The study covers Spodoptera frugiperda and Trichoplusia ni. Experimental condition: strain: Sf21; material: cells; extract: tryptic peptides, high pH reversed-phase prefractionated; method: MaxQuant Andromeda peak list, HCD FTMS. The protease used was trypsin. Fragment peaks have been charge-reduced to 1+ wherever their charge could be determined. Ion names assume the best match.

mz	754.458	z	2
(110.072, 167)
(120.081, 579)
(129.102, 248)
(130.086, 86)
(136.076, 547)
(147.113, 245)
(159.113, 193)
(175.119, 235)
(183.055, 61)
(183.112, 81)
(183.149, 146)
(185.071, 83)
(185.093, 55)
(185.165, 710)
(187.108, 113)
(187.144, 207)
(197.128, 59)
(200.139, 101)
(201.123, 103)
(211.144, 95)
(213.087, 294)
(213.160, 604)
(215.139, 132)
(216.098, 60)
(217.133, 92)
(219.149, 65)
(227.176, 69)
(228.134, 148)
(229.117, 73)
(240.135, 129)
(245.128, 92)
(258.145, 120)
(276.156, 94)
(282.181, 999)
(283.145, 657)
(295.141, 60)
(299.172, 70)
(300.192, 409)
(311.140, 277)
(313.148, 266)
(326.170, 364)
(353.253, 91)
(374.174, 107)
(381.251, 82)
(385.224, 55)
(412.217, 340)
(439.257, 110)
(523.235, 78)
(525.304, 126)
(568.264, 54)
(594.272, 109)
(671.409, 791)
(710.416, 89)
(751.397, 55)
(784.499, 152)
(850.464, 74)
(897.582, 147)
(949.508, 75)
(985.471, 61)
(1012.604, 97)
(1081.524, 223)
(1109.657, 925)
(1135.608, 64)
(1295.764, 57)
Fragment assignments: y1 147.11, y6 671.41, y7 784.50, y8 897.58, y9 1012.60, y10 1109.66, y12 1295.76, b2 213.16, b3 300.19, y1-18 129.10, y1-17 130.09, b3-18 282.18, b4-18 381.25, a2 185.17, internal-VS-28 159.11, internal-LP-28 183.15, internal-PS 185.09, internal-VS 187.11, internal-VP 197.13, internal-QV-28 200.14, internal-DI-28 201.12, internal-LP 211.14, internal-PD 213.09, internal-SQ 216.10, internal-IL 227.18, internal-QV 228.13, internal-DI 229.12, internal-PSQ-18 295.14, internal-PSQ 313.15, internal-PDI 326.17, internal-PSQV 412.22, internal-PDIL 439.26, internal-PSQVL 525.30
Possible sequences:
- LVSVPDILPSQVLK, probability 99%
Mods: none | Chemical formula: C70H122N16O20 | Calculated monoisotopic mass: 1506.9021 Da | Intensity explained: 63% | Measured neutral mass: 1506.901 Da | Order not fixed by the main ion series: L1-V2, P9-L13